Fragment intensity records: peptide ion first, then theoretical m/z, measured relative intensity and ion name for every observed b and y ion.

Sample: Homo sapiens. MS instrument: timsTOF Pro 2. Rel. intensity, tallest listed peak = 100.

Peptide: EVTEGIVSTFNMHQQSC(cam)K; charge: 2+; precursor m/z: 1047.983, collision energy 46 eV
```text
330.166;45 <b3+>
516.230;37 <b5+>
522.234;11 <y4+>
629.314;100 <b6+>
650.293;9 <y5+>
728.383;30 <b7+>
787.352;9 <y6+>
918.392;47 <y7+>
1032.435;10 <y8+>
1179.503;38 <y9+>
1280.551;9 <y10+>
1308.614;21 <b12+>
1367.583;41 <y11+>
1445.673;22 <b13+>
```

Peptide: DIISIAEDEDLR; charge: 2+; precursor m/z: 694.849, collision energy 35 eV
```text
229.118;100 <b2+>
288.203;33 <y2+>
342.202;55 <b3+>
403.230;87 <y3+>
429.234;42 <b4+>
647.299;12 <y5+>
776.342;42 <y6+>
847.379;65 <y7+>
960.463;14 <y8+>
1047.495;11 <y9+>
1160.579;49 <y10+>
```

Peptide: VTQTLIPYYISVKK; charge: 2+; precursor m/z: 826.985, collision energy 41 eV
```text
275.208;13 <y2+>
374.276;23 <y3+>
430.230;96 <b4+>
461.308;94 <y4+>
543.314;100 <b5+>
574.392;41 <y5+>
656.398;9 <b6+>
737.456;29 <y6+>
997.572;62 <y8+>
1079.577;42 <b9+>
1110.656;49 <y9+>
1223.740;48 <y10+>
1324.787;52 <y11+>
1452.846;44 <y12+>
```

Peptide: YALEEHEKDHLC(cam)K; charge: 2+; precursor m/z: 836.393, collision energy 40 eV
```text
348.192;56 <b3+>
420.228;52 <y3+>
477.234;54 <b4+>
557.286;46 <y4+>
606.277;100 <b5+>
872.378;44 <b7+>
```

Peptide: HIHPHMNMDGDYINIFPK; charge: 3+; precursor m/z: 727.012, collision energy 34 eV
```text
244.166;47 <y2+>
251.150;57 <b2+>
311.664;74 <b5++>
377.184;63 <b6++>
388.209;19 <b3+>
391.234;57 <y3+>
434.206;71 <b7++>
485.262;45 <b4+>
499.726;29 <b8++>
504.318;9 <y4+>
557.240;64 <b9++>
585.750;18 <b10++>
618.361;40 <y5+>
622.321;10 <b5+>
643.264;77 <b11++>
724.795;36 <b12++>
731.445;36 <y6+>
753.361;23 <b6+>
781.337;44 <b13++>
838.359;46 <b14++>
847.887;100 <y14++>
867.404;23 <b7+>
894.508;82 <y7+>
894.901;32 <b15++>
896.413;10 <y15++>
964.943;28 <y16++>
968.435;31 <b16++>
1009.535;24 <y8+>
1021.485;43 <y17++>
1066.557;10 <y9+>
1113.472;20 <b9+>
1170.493;23 <b10+>
1181.584;19 <y10+>
1285.520;53 <b11+>
1312.624;36 <y11+>
1426.667;21 <y12+>
1561.667;20 <b13+>
```

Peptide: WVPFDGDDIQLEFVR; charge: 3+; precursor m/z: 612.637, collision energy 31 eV
```text
383.208;82 <b3+>
421.256;89 <y3+>
530.276;68 <b4+>
550.298;100 <y4+>
645.303;13 <b5+>
663.382;76 <y5+>
775.878;58 <y13++>
791.441;30 <y6+>
904.525;26 <y7+>
1019.552;25 <y8+>
1191.600;25 <y10+>
1306.627;30 <y11+>
1453.696;12 <y12+>
```

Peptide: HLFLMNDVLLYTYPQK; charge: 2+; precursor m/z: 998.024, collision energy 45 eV
```text
372.224;42 <y3+>
535.287;84 <y4+>
799.398;100 <y6+>
871.413;65 <b7+>
1353.705;16 <y11+>
```

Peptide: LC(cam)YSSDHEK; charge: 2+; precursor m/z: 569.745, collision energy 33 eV
```text
274.122;49 <b2+>
276.155;37 <y2+>
413.214;65 <y3+>
437.185;25 <b3+>
528.241;72 <y4+>
615.273;99 <y5+>
702.305;77 <y6+>
865.369;100 <y7+>
1025.399;52 <y8+>
```

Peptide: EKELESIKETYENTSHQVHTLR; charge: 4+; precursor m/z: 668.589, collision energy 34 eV
```text
387.187;27 <b3+>
389.251;38 <y3+>
445.751;38 <y7++>
526.310;48 <y4+>
596.813;81 <y10++>
625.378;39 <y5+>
629.314;48 <b5+>
661.334;100 <y11++>
753.437;77 <y6+>
793.390;94 <y13++>
829.430;13 <b7+>
857.911;72 <y14++>
890.495;48 <y7+>
957.525;27 <b8+>
959.955;13 <b16++>
977.528;32 <y8+>
1078.575;27 <y9+>
1086.538;28 <y18++>
```